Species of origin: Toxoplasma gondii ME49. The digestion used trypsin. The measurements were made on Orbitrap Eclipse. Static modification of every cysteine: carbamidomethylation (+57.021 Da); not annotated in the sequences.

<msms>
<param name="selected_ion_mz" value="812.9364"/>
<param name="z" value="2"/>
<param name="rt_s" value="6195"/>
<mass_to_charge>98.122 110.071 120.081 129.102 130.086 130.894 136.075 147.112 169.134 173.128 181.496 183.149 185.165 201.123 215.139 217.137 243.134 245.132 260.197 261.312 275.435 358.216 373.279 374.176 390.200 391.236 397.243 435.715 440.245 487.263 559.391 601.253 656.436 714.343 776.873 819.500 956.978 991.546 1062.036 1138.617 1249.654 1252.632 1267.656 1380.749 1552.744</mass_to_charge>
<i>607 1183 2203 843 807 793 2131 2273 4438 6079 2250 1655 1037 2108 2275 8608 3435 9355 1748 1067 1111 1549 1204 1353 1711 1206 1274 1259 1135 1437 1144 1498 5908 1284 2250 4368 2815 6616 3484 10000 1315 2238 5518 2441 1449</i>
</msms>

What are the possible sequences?
LMIEFGDYPSVLIK (prob. 99%)

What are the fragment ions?
120.081 imm(F)
129.102 y1-H2O
130.086 y1-NH3
136.075 imm(Y)
147.112 y1
215.139 internal-IE-CO
217.137 a2
243.134 internal-IE
245.132 b2
260.197 y2
358.216 b3
373.279 y3
374.176 internal-MIE
390.200 internal-IEF
397.243 internal-PSVL
487.263 b4
559.391 y5
656.436 y6
819.500 y7
991.546 y9
1138.617 y10
1249.654 y11-H2O
1267.656 y11
1380.749 y12

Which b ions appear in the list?
b2, b3 and b4.

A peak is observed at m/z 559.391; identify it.
At m/z 559.391: y5, corresponding to the last 5 residues (SVLIK), charge 1+.

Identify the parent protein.
Spindle assembly abnormal protein 6 N-terminal domain-containing protein (TGME49_301420, A0A125YIU0), residues 119 to 132.